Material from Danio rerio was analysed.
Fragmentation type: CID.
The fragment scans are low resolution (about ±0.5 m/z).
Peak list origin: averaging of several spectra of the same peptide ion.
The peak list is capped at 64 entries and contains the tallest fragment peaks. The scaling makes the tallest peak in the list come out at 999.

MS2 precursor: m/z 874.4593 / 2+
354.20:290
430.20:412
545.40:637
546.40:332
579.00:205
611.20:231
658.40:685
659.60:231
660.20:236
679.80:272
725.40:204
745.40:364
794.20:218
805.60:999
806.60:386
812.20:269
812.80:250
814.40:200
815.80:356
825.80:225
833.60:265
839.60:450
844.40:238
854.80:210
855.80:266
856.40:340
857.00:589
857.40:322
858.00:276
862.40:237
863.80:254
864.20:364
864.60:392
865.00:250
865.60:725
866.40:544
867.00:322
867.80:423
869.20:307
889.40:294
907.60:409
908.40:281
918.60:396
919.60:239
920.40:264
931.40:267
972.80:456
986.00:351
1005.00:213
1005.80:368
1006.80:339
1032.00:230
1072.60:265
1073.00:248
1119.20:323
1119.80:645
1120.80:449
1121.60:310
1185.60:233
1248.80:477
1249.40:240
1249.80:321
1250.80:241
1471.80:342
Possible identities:
  EELQENSLFLDAVLK	almost certain
Modifications: none | Formula: C78H126N18O27 | Matched intensity: 37%
Fragment annotation: 354.20 b3-H2O | 430.20 y4 | 545.40 y5 | 611.20 b5-H2O | 658.40 y6 | 659.60 y6 iso1 | 725.40 b6-H2O | 745.40 y13^2 | 805.60 y7 | 806.60 y7 iso1 | 865.60 prec-H2O^2 | 918.60 y8 | 919.60 y8 iso1 | 1005.80 y9 | 1072.60 b9-H2O | 1119.80 y10 | 1120.80 y10 iso1 | 1185.60 b10-H2O | 1248.80 y11